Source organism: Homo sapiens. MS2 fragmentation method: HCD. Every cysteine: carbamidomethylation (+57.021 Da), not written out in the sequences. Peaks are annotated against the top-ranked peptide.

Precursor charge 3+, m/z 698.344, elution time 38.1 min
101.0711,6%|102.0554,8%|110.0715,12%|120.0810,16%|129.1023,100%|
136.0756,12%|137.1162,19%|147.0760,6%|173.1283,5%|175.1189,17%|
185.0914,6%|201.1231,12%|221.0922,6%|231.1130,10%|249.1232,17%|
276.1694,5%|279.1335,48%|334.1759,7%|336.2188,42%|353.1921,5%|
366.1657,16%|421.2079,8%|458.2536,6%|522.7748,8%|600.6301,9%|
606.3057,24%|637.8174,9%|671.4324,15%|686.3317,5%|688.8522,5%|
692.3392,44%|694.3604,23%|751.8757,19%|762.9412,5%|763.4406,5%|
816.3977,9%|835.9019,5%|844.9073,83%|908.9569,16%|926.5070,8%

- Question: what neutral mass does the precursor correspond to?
  Taking the proton mass 1.00728 off the m/z and then multiplying by 3 gives 2092.010 Da.

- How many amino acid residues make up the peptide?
  Number of residues: 18.

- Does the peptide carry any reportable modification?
  No modification to report.

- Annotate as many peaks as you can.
  102.0554 (a(1)) | 120.0810 (immonium F) | 175.1189 (y(1)) | 249.1232 (a(2)) | 276.1694 (internal-FK) | 336.2188 (y(6)^2) | 458.2536 (y(8)^2) | 522.7748 (y(9)^2) | 606.3057 (y(16)^3) | 637.8174 (y(11)^2) | 671.4324 (y(6)) | 692.3392 (prec-H2O^3) | 694.3604 (y(12)^2) | 751.8757 (y(13)^2) | 816.3977 (y(14)^2) | 835.9019 (y(15)-H2O^2) | 844.9073 (y(15)^2) | 908.9569 (y(16)^2)

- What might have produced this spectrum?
  EFKGEDLTEEEDGGIIRR
Match confidence: 99%